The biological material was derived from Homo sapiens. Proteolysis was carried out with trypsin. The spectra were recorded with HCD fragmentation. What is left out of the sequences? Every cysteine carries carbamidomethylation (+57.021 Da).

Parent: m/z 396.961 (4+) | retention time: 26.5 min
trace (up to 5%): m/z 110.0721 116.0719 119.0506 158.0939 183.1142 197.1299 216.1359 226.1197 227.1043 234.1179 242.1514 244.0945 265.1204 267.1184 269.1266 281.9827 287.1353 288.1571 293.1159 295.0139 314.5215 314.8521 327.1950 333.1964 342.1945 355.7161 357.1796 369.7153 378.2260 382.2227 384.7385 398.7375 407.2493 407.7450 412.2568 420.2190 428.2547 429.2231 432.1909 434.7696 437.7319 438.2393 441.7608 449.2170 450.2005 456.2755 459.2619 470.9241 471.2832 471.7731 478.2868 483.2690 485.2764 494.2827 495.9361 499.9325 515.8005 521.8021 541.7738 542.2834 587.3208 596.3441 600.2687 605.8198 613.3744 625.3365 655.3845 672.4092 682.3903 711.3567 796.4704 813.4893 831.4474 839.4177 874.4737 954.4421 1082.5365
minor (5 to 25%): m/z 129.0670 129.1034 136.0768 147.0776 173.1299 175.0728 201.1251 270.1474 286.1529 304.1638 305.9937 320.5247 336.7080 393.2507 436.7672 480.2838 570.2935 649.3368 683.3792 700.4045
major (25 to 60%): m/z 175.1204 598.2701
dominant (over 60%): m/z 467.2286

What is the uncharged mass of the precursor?
Mass (neutral) 1583.815 Da, computed as (m/z − 1.00728) × 4.

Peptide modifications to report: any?
No modification to report.

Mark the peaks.
immonium Y 136.0768, a2 147.0776, y1-17 158.0939, internal SI-28 173.1299, b2 175.0728, y1 175.1204, internal SI-18 183.1142, internal SI 201.1251, internal SK 216.1359, y3^2 234.1179, internal QI 242.1514, internal DQ 244.0945, internal YE-28 265.1204, b3-18 270.1474, y2-18 286.1529, y2-17 287.1353, b3 288.1571, internal YE 293.1159, y2 304.1638, b4-18 357.1796, b8-17^2 429.2231, y3-18 449.2170, y3-17 450.2005, internal SKKD 459.2619, y3 467.2286, y11^3 470.9241, b5-18 485.2764, b9^2 494.2827, y12^3 499.9325, y8^2 541.7738, y4 598.2701, y9^2 605.8198, b6-18 613.3744, y10^2 649.3368, y5 711.3567, y6 839.4177, b8 874.4737, y7 954.4421, y8 1082.5365

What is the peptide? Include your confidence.
SSISKKDQIMYER
Certainty: firm

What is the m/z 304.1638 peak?
The ion at m/z 304.1638 is y2, corresponding to the last 2 residues (ER), charge 1+.